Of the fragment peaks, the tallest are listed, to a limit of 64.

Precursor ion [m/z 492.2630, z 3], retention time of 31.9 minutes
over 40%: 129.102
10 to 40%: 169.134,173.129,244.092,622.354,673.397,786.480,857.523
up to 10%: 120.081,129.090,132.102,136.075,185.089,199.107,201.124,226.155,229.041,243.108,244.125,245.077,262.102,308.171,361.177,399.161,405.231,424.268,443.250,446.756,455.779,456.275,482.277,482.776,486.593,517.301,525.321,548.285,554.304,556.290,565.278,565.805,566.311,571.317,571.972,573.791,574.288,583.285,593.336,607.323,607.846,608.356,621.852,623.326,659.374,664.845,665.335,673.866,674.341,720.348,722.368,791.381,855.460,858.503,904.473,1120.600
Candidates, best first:
* KTVNQLAHALHQD (99%)
Molecular formula: C63H103N21O20 | Theoretical neutral mass: 1473.7688 Da | Intensity explained: 24% | Backbone bonds with an ion: 9 of 12 | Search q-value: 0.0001 | Neutral mass: 1473.767 Da | Residues whose order the peaks leave open: K1-T2, N4-Q5, Q12-D13
Fragment matches: 244.092 [y2-H2O], 399.161 [y3], 245.077 [y2-NH3], 720.348 [y6], 262.102 [y2], 486.593 [parent-NH3+++], 791.381 [y7], 554.304 [b5-NH3], 583.285 [y5], 571.317 [b5], 573.791 [y10++], 482.776 [b9++ 13C], 665.335 [y12-NH3++], 904.473 [y8], 482.277 [b9++], 623.326 [y11++], 664.845 [y12-H2O++], 446.756 [b8++], 565.278 [y5-H2O]

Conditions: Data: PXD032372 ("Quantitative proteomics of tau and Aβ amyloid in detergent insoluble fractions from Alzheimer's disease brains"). The analysed material came from Homo sapiens. 1% sarkosyl extraction of frontal cortex, 100,000g pellet, trypsin or Lys-N digestion, stable isotope labelled standards, label-free LC-MS/MS on Orbitrap. Digest: Lys-N. Acquired on Orbitrap Eclipse with HCD.